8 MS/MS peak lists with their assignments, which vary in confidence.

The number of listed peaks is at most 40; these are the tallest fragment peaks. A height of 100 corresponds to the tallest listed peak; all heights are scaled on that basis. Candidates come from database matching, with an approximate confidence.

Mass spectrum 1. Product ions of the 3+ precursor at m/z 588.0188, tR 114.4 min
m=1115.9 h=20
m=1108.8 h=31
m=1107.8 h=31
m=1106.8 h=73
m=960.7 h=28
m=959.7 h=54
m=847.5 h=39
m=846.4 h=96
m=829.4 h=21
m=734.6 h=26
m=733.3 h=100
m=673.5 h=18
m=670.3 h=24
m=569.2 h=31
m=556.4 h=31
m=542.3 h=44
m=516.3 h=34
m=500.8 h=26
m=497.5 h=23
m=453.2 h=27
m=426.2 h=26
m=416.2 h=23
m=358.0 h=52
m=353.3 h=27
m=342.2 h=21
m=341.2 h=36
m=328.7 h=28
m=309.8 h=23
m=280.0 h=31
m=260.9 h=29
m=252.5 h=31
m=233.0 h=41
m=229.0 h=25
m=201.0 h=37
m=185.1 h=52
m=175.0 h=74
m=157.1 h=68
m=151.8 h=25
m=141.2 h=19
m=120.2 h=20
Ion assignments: [(175.0, "y1"), (416.2, "y3"), (733.3, "y6"), (846.4, "y7"), (959.7, "y8"), (1106.8, "y9"), (185.1, "b2"), (542.3, "b5"), (673.5, "b12++"), (497.5, "y4-H2O"), (157.1, "a2 or y1-H2O"), (120.2, "Imm-F"), (847.5, "y7 13C"), (960.7, "y8 13C"), (1107.8, "y9 13C")]
Best candidate: LAENNIFLIFAVIKR as its M+1 isotope (0.99)
Species: Danio rerio

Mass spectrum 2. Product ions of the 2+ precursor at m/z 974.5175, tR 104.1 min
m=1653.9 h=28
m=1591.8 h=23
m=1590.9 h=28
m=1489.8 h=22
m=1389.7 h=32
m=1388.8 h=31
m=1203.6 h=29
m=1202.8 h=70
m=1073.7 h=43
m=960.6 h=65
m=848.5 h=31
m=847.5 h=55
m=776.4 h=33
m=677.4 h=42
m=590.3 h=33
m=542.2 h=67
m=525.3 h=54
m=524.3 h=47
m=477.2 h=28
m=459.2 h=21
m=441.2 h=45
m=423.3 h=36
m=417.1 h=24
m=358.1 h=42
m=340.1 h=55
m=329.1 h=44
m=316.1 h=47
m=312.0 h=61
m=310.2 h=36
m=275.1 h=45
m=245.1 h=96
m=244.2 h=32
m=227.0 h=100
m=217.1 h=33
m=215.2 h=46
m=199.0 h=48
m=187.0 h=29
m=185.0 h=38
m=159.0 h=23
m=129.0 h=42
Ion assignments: [(275.1, "y2"), (477.2, "y4"), (590.3, "y5"), (677.4, "y6"), (776.4, "y7"), (847.5, "y8"), (960.6, "y9"), (1073.7, "y10"), (1202.8, "y11"), (1388.8, "y12"), (1489.8, "y13"), (1590.9, "y14"), (245.1, "b2"), (358.1, "b3"), (459.2, "b4"), (227.0, "b2-H2O"), (340.1, "b3-H2O"), (441.2, "b4-H2O"), (542.2, "b5-H2O"), (217.1, "a2"), (159.0, "Imm-W"), (848.5, "y8 13C"), (1203.6, "y11 13C"), (1389.7, "y12 13C"), (1591.8, "y14 13C")]
Best candidate: [Acetyl]-DSITTWEILAVSLSDKK (0.85)
Species: Bos taurus

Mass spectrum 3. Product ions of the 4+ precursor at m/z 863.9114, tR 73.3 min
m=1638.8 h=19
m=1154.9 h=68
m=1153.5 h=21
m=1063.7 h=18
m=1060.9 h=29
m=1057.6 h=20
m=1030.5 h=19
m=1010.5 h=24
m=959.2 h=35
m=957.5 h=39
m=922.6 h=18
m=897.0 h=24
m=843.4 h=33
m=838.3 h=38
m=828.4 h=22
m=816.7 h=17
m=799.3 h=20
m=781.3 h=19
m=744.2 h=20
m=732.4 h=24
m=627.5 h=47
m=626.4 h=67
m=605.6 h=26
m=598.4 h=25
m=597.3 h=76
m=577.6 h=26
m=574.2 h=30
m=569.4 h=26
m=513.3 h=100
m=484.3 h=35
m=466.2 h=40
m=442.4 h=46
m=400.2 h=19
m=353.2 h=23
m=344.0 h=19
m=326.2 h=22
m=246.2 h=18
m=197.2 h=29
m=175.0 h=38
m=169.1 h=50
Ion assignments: [(175.0, "y1"), (246.2, "y2"), (442.4, "y4"), (513.3, "y5"), (626.4, "y6"), (828.4, "y8"), (957.5, "y9"), (1153.5, "y11"), (577.6, "y11++"), (484.3, "b5"), (597.3, "b6"), (922.6, "b9"), (1057.6, "b19++"), (466.2, "b5-H2O"), (732.4, "b14-H2O++"), (569.4, "a6"), (744.2, "y14++ or y20+++"), (598.4, "b6 13C")]
Best candidate: SGTHTLPVEQGDMQGH[Carbamidomethyl]FSM[Oxidation]SVPVESDIAPVAR (0.20) / SGTHTLPVEQGDM[Carbamidomethyl]QGHFSM[Oxidation]SVPVESDIAPVAR (0.05)
These differ only in where the modification sits.

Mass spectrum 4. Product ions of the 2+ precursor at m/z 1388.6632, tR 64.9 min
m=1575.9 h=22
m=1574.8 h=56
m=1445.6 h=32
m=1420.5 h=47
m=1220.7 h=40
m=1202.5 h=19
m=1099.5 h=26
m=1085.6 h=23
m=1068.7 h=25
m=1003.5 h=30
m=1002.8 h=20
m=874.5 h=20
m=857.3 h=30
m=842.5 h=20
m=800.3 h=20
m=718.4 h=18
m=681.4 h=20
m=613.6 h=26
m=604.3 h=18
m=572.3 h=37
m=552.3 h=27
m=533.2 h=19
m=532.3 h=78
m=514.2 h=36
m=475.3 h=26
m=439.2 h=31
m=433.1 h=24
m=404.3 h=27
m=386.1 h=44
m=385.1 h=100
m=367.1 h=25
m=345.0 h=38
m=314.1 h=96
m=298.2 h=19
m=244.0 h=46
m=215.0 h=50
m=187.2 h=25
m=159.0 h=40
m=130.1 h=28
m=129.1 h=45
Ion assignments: [(404.3, "y3"), (475.3, "y4"), (604.3, "y5"), (718.4, "y6"), (1003.5, "y9"), (1574.8, "y14"), (215.0, "b2"), (314.1, "b3"), (385.1, "b4"), (532.3, "b5"), (874.5, "b8"), (129.1, "y1-H2O"), (367.1, "b4-H2O"), (514.2, "b5-H2O"), (1085.6, "b10-H2O"), (187.2, "a2"), (1202.5, "y11-NH3 or b11"), (159.0, "Imm-W"), (533.2, "b5 13C"), (1575.9, "y14 13C")]
Best candidate: [Acetyl]-GDVAFVKDQTVIQNTDGNNNEAWAK (0.85)
Species: Bos taurus

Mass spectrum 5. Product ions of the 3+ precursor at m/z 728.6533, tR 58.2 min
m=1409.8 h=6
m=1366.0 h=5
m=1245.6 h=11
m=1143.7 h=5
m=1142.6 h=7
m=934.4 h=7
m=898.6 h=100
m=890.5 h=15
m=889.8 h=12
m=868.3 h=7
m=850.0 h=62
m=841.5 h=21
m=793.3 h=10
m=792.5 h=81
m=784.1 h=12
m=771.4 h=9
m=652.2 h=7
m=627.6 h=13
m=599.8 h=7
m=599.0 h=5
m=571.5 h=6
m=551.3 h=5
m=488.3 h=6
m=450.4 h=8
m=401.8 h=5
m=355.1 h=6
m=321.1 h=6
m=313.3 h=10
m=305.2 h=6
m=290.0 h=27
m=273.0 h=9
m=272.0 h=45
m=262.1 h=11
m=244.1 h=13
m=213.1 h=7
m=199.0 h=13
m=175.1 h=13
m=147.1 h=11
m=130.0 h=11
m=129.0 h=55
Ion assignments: [(175.1, "y1"), (450.4, "y4"), (551.3, "y5"), (771.4, "y7"), (934.4, "y8"), (627.6, "y10++"), (792.5, "y13++"), (850.0, "y14++"), (898.6, "y15++"), (290.0, "b2"), (401.8, "b7++"), (868.3, "b14++"), (305.2, "y2-NH3"), (272.0, "b2-H2O"), (262.1, "a2"), (889.8, "y15-H2O++ or y15-NH3++")]
Best candidate: EC[Carbamidomethyl]VPN[Deamidated]SNERYYGYTGAFR (0.80) / EC[Carbamidomethyl]VPNSN[Deamidated]ERYYGYTGAFR (0.20)
These differ only in where the modification sits.
Species: Bos taurus

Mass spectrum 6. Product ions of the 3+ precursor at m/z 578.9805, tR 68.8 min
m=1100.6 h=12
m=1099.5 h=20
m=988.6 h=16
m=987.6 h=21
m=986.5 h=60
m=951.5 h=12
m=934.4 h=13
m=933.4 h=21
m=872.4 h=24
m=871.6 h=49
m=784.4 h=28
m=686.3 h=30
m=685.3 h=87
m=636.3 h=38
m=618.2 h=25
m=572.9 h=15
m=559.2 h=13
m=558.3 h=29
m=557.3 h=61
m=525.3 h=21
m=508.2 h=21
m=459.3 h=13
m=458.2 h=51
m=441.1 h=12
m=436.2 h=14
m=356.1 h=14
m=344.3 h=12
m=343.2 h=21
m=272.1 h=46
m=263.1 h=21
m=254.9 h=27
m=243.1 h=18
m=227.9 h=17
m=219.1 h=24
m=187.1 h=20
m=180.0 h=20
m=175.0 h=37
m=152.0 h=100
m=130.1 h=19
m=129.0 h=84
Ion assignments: [(175.0, "y1"), (272.1, "y2"), (458.2, "y3"), (557.3, "y4"), (685.3, "y5"), (343.2, "y5++"), (784.4, "y6"), (871.6, "y7"), (436.2, "y7++"), (986.5, "y8"), (1099.5, "y9"), (180.0, "b1"), (508.2, "b4"), (636.3, "b5"), (951.5, "b8"), (441.1, "y3-NH3"), (263.1, "b2-H2O"), (618.2, "b5-H2O"), (933.4, "b8-H2O"), (152.0, "a1"), (572.9, "prec-H2O+++"), (459.3, "y3 13C"), (558.3, "y4 13C"), (686.3, "y5 13C"), (872.4, "y7 13C"), (934.4, "b8-H2O 13C"), (987.6, "y8 13C"), (1100.6, "y9 13C")]
Best candidate: [Acetyl]-HTLNQIDSVKVWPR (0.85)
Species: Bos taurus

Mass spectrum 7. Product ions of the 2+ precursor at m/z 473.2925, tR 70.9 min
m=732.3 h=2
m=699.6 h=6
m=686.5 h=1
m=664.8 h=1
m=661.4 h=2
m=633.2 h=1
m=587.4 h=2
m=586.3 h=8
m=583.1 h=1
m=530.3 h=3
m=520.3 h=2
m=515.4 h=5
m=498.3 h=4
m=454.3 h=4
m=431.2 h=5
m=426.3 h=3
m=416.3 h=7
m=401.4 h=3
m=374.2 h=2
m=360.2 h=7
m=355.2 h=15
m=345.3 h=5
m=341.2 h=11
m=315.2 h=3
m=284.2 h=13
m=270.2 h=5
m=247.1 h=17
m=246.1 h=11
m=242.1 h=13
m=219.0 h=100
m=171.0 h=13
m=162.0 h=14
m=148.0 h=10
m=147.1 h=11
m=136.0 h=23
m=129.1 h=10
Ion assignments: [(147.1, "y1"), (246.1, "y2"), (345.3, "y3"), (416.3, "y4"), (515.4, "y5"), (586.3, "y6"), (699.6, "y7"), (247.1, "b2"), (360.2, "b3"), (431.2, "b4"), (530.3, "b5"), (129.1, "y1-H2O"), (498.3, "y5-NH3"), (219.0, "a2"), (136.0, "Imm-Y"), (587.4, "y6 13C")]
Best candidate: [Delta:H(2)C(2)]-GYLAVAVVK (0.85)
Species: Bos taurus

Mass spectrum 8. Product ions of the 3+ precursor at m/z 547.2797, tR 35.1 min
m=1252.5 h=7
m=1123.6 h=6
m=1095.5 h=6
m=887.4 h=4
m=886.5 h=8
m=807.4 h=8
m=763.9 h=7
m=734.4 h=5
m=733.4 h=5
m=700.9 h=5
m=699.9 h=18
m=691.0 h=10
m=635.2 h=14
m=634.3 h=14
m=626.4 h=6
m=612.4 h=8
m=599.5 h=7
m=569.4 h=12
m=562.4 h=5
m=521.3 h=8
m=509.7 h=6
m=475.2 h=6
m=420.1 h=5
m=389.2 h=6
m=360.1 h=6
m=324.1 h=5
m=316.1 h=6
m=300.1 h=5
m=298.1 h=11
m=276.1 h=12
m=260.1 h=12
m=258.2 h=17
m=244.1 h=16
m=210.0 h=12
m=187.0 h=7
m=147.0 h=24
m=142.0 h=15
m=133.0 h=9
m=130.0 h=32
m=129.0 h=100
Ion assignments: [(147.0, "y1"), (276.1, "y2"), (389.2, "y3"), (699.9, "y11++"), (129.0, "b1"), (626.4, "b10++"), (258.2, "y2-H2O"), (1252.5, "y10-H2O"), (691.0, "y11-H2O++"), (612.4, "b5-H2O")]
Best candidate: [Carbamidomethyl]-ALKMEESYELIEK (0.50) / ALK[Carbamidomethyl]MEESYELIEK (0.15) / ALKM[Carbamidomethyl]EESYELIEK (0.05)
These differ only in where the modification sits.

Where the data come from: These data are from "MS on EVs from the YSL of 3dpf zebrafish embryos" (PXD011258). The biological material was derived from Danio rerio. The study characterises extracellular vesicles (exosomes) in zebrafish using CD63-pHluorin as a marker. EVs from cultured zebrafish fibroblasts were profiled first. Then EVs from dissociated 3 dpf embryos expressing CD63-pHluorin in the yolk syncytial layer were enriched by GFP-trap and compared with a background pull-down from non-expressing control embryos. Digestion protease: trypsin. Mass spectrometer: LTQ Orbitrap. Fragmentation method: HCD. MS2 resolution: low (0.5 m/z tolerance).